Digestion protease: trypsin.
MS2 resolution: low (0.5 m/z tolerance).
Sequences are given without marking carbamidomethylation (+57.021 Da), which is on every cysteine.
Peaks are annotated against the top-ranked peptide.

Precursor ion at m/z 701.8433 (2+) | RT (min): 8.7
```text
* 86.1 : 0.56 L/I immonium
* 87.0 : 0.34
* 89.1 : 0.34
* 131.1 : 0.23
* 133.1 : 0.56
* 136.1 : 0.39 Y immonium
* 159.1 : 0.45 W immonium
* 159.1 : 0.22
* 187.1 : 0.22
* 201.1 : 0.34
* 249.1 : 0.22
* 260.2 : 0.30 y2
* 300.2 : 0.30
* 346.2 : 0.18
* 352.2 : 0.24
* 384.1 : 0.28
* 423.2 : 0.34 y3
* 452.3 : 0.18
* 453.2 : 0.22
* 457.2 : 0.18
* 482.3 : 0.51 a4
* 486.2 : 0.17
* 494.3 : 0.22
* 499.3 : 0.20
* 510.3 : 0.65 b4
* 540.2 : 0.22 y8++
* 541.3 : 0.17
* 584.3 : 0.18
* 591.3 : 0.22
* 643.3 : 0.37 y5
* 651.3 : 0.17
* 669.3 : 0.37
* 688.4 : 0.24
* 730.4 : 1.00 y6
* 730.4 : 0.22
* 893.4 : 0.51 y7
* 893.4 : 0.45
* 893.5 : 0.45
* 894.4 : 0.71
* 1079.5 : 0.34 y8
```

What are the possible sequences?
(-17.03)-QVLWYSYGYLK
P(correct): 99%

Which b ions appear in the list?
b4.

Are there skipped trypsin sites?
No missed cleavages.

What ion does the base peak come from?
The annotation at m/z 730.4 is y6, which stands for the last 6 residues (SYGYLK), charge 1+.